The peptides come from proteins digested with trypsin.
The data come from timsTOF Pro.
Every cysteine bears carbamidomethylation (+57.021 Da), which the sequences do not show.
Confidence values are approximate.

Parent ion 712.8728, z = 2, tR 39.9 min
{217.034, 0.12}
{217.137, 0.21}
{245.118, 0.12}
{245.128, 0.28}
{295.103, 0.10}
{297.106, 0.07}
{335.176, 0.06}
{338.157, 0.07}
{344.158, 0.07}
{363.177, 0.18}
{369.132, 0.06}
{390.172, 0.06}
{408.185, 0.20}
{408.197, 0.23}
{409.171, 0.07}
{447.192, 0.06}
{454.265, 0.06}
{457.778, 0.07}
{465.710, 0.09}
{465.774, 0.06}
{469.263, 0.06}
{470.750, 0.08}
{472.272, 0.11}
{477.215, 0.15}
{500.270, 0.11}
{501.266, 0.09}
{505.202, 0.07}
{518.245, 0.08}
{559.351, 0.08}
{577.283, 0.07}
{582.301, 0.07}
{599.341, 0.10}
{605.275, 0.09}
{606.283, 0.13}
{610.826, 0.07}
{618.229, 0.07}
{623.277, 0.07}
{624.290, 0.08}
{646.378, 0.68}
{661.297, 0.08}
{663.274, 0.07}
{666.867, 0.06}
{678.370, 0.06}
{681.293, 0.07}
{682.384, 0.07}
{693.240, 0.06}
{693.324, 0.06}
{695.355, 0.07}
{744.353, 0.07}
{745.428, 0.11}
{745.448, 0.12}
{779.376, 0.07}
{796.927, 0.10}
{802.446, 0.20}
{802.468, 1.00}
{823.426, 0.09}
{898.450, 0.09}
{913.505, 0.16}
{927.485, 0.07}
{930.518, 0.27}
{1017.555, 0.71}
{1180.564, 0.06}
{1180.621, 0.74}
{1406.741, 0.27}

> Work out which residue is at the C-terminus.
Lysine, K.

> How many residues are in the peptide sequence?
It has 13 residues.

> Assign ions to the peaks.
559.351 = y5+; 646.378 = y6+; 745.448 = y7+; 802.468 = y8+; 930.518 = y9+; 465.774 = y9++; 1017.555 = y10+; 1180.621 = y11+; 245.128 = b2+; 408.197 = b3+; 623.277 = b5+; 779.376 = b7+; 913.505 = y9-NH3+; 500.270 = y10-H2O++; 582.301 = y11-NH3++; 477.215 = b4-H2O+; 605.275 = b5-H2O+; 663.274 = b6-NH3+; 217.137 = a2+

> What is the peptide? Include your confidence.
#1 MLYSQGVSLDALK (99%)

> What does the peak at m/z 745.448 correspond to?
m/z 745.448 represents y7+, namely the last 7 residues (VSLDALK), charge 1+.